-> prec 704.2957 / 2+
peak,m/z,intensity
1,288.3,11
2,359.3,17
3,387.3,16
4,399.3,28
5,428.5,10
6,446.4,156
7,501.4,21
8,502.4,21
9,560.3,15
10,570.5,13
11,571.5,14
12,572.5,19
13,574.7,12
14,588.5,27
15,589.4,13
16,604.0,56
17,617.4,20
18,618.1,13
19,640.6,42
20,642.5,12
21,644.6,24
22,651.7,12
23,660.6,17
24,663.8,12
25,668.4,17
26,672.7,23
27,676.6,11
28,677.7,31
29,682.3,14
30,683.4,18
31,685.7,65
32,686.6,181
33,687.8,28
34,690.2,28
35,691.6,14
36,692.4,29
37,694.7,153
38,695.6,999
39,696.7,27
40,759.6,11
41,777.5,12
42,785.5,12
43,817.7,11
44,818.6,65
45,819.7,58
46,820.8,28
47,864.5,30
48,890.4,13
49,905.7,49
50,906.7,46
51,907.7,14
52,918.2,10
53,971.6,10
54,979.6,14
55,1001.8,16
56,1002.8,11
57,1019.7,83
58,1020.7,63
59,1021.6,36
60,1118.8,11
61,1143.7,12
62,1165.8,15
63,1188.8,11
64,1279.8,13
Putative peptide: EIDADSSGDVDER
How sure: strong
Mods: none
Theoretical neutral mass: 1406.5797 Da
Precursor mass error: -2.1 ppm
Backbone bonds with an ion: 1 of 12
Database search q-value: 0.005
Protein's organism: Selaginella moellendorffii
Residues the ladder does not order: E1-D5, S6-R13
Fragment annotation:
mz,ion
695.6,prec-H2O++
864.5,y(8)

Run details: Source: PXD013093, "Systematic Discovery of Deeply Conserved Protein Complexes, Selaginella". The sample comes from Selaginella moellendorffii. Experimental condition: run type: fraction series; material: green tissue; extract: native protein extract, size exclusion chromatography; fraction: SEC fraction 23. Enzyme: trypsin. Instrument | Orbitrap Fusion Lumos. MS2 resolution: low (0.5 m/z tolerance).